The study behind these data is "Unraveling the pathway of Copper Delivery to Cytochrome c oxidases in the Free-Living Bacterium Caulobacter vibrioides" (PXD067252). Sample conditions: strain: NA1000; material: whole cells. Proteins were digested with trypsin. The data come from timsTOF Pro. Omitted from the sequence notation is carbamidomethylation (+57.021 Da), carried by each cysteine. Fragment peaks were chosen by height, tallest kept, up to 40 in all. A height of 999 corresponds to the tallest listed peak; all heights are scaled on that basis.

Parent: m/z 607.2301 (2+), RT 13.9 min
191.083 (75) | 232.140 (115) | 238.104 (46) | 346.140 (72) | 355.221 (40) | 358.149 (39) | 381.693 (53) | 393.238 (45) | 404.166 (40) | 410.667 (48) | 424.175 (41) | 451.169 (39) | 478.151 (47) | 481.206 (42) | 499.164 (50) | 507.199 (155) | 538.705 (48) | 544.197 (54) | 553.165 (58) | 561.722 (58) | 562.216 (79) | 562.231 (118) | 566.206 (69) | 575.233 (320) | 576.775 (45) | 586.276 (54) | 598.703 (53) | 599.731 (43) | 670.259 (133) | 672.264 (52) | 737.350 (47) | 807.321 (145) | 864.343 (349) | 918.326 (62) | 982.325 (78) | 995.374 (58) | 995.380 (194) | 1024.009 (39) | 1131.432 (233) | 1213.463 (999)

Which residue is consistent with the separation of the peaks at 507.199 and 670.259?
The observed gap, 163.060, agrees with the residue mass of tyrosine (Y), 163.063.

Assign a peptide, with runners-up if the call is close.
M(ox)AMGHYCDGR, probability 95%

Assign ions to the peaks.
1213.46 → precursor
864.34 → y7
575.23 → precursor-CH4SO++
995.38 → y8
507.20 → y4
807.32 → y6
670.26 → y5
232.14 → y2
982.33 → b8
191.08 → a2
918.33 → b8-CH4SO
544.20 → b5
404.17 → y6++
358.15 → internal GHY